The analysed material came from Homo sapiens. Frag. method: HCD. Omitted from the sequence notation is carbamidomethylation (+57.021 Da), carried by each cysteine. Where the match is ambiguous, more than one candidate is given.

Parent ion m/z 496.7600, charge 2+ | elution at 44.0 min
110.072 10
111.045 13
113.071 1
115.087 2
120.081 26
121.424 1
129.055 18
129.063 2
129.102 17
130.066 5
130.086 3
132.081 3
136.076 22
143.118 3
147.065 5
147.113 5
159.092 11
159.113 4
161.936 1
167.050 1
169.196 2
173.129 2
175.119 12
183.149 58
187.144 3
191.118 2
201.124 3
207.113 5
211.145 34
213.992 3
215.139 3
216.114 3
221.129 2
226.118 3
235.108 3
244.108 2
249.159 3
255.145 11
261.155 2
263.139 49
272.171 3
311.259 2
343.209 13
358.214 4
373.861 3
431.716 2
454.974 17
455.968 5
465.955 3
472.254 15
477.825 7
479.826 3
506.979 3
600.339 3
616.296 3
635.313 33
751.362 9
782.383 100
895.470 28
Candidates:
* PLFYEAPR: very strong
Theoretical neutral mass: 991.5127 Da | Precursor error: -7.3 ppm | Share of listed intensity explained: 58% | Bonds covered: 7 of 7 | Species: Homo sapiens
Assignments: 175.12 is y1 +R; 272.17 is y2 +P; 343.21 is y3 +A; 472.25 is y4 +E; 635.31 is y5 +Y; 782.38 is y6 +F; 895.47 is y7 +L; 211.15 is b2 +PL; 358.21 is b3 +F; 255.15 is y2-17; 183.15 is a2; 120.08 is imm. F; 136.08 is imm. Y